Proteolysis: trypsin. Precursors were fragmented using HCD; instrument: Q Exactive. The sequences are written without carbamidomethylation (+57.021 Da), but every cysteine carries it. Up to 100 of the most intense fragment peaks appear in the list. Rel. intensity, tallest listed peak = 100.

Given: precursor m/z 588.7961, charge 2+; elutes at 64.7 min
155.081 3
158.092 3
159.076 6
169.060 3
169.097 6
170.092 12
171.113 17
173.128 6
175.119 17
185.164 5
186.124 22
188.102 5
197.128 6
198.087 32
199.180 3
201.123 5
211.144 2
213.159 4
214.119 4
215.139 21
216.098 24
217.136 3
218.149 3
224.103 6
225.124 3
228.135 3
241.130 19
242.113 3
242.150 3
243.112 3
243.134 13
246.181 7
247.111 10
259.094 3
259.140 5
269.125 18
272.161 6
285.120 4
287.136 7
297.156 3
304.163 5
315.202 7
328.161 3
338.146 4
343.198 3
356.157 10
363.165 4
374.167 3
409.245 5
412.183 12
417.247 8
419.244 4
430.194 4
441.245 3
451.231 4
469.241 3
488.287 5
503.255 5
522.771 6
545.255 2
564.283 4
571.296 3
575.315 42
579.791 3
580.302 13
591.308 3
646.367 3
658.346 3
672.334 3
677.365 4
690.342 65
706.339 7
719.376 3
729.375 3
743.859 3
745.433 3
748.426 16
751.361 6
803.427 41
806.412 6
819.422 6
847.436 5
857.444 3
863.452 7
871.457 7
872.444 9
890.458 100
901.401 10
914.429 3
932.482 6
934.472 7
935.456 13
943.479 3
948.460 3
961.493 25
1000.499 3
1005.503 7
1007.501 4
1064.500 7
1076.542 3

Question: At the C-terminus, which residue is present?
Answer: R (arginine).

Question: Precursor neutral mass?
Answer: Neutral mass = 2 × (m/z − 1.00728) = 1175.578 Da.

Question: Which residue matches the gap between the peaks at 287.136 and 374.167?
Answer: Gap of 87.031 observed, consistent with residue mass 87.032 for serine (S).

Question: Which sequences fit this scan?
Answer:
* GGTASLDSAIER: 99%

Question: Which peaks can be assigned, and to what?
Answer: 158.092: y1-NH3 | 159.076: GT internal | 173.128: SL-CO internal | 175.119: y1 | 188.102: a3 | 198.087: b3-H2O | 201.123: SL internal | 215.139: IE-CO internal | 216.098: b3 | 225.124: IE-H2O internal | 243.134: IE internal | 259.140: a4 | 269.125: b4-H2O | 272.161: ASL internal | 287.136: b4 | 304.163: y2 | 356.157: b5-H2O | 374.167: b5 | 417.247: y3 | 469.241: b6-H2O | 488.287: y4 | 522.771: y10-H2O 2+ | 575.315: y5 | 579.791: precursor-H2O 2+ | 672.334: y6-H2O | 690.342: y6 | 803.427: y7 | 872.444: y8-H2O | 890.458: y8 | 943.479: y9-H2O | 961.493: y9

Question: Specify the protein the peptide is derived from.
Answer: Ferredoxin oxidoreductase gamma subunit (forG1, O67256), residues 184 to 195.

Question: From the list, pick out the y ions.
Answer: y1, y2, y3, y4, y5, y6, y7, y8 and y9.

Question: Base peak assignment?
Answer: Peak m/z 890.458 -> y8: the last 8 residues (SLDSAIER), charge 1+.